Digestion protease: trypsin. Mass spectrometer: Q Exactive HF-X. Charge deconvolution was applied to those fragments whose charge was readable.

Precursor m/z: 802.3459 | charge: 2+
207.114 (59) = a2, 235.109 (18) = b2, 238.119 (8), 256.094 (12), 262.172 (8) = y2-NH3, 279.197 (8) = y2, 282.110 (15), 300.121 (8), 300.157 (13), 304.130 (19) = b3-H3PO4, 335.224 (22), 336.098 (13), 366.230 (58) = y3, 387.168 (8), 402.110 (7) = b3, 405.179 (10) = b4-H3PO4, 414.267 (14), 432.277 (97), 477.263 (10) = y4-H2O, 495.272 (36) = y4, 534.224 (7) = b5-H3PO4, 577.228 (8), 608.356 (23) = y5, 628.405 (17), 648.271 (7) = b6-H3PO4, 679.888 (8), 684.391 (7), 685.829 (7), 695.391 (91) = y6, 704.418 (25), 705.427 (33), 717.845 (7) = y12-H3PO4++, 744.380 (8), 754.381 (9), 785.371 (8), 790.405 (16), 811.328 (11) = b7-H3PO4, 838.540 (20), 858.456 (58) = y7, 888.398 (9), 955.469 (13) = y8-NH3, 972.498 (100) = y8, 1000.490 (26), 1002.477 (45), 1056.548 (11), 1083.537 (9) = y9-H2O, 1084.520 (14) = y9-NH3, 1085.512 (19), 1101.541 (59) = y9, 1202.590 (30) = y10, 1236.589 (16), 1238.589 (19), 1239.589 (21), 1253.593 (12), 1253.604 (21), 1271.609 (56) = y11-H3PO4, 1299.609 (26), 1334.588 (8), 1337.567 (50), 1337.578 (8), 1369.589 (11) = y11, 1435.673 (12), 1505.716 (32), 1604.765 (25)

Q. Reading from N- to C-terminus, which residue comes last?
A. The residue is lysine (K).

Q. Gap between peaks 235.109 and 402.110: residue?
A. Observed difference: 167.001. Matching residue: serine (S) with phosphorylation. Residue mass: 166.998.

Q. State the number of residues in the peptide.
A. Peptide length = 13 residues.

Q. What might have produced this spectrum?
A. AYS[Phospho]TENYSLESQK[Label:2H(4)] [confident]